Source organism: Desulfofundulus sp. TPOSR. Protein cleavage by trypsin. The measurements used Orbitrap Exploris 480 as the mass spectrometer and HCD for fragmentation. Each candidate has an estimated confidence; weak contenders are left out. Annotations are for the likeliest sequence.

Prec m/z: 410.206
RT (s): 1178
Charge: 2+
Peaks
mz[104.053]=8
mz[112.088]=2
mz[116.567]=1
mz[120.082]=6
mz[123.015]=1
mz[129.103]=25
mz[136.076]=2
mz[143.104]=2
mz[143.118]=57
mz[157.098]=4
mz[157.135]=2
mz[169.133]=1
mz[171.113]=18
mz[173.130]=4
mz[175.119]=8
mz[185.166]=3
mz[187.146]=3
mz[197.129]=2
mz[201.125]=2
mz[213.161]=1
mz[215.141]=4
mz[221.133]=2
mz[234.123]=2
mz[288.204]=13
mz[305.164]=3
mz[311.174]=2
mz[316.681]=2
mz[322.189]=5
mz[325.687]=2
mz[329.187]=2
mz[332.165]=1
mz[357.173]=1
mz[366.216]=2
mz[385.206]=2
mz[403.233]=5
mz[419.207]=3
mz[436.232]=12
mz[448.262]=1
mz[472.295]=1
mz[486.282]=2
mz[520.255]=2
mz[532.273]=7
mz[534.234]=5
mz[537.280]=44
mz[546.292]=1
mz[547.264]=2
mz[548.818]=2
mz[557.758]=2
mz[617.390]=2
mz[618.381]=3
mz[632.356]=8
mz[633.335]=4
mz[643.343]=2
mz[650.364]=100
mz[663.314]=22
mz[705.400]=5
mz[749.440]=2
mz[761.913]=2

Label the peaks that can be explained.
175.119 y1 +R; 288.204 y2 +L; 403.233 y3 +D; 532.273 y4 +E; 663.314 y5 +M; 332.165 y5(2+); 157.098 b2 +GV; 129.103 a2; 104.053 immonium M; 112.088 immonium R-NH3

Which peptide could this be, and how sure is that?
1) GVMEDLR - almost certain, 98%